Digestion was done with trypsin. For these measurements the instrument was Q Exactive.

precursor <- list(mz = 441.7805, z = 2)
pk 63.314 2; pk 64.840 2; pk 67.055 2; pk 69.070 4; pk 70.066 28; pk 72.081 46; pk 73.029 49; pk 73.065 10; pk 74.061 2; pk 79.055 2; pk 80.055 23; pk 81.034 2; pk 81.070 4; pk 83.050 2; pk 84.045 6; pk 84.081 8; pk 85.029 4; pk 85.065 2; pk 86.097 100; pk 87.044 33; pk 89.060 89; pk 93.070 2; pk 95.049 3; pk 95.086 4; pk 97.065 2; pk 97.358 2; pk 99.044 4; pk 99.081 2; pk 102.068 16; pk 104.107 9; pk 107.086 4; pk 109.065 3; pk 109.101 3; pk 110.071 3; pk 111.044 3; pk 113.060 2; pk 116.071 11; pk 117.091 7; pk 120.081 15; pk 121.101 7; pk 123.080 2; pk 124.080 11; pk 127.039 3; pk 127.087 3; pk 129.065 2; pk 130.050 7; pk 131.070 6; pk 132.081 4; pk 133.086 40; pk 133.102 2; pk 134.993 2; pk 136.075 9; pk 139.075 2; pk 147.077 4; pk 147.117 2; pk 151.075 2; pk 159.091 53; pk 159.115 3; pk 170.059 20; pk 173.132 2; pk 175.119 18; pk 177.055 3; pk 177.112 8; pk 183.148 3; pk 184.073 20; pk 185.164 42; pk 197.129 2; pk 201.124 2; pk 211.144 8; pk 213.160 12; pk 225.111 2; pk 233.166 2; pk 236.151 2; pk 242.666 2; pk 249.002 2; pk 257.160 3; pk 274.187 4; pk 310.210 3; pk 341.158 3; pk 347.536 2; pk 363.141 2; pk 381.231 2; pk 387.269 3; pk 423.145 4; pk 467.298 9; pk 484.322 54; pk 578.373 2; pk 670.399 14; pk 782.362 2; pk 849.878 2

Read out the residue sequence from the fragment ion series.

The precursor appears at m/z 441.7805 with charge 2+; its neutral mass is 881.546 Da.

Starting from water plus a proton (19.018), the y series reads from the C-terminus:
y1 175.119: +156.101 = R
y2 274.187: +99.068 = V
y3 387.269: +113.082 = L/I
y4 484.322: +97.053 = P
y5 670.399: +186.077 = W
From the end of the y ladder to the whole peptide (MH+): 212.15 = a gap (could be L/I + V, in either order)

Reading, N- to C-terminus: [gap 212.15]WPLVR (unresolved stretches are given as masses). Read L as L or I.

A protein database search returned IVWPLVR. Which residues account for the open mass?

The gap of 212.15 is IV, calculated 212.152.
Calculated mass 881.549 Da; observed 881.546 Da.

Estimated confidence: 95%
Identified fragments:
mz,ion
70.07,imm(P)
72.08,imm(V)
86.10,imm(L/I)
159.09,imm(W)
175.12,y1
183.15,int. PL-CO
185.16,a2
211.14,int. PL
213.16,b2
242.67,y4++
257.16,y2-NH3
274.19,y2
310.21,int. PLV
381.23,b3-H2O
387.27,y3
467.30,y4-NH3
484.32,y4
670.40,y5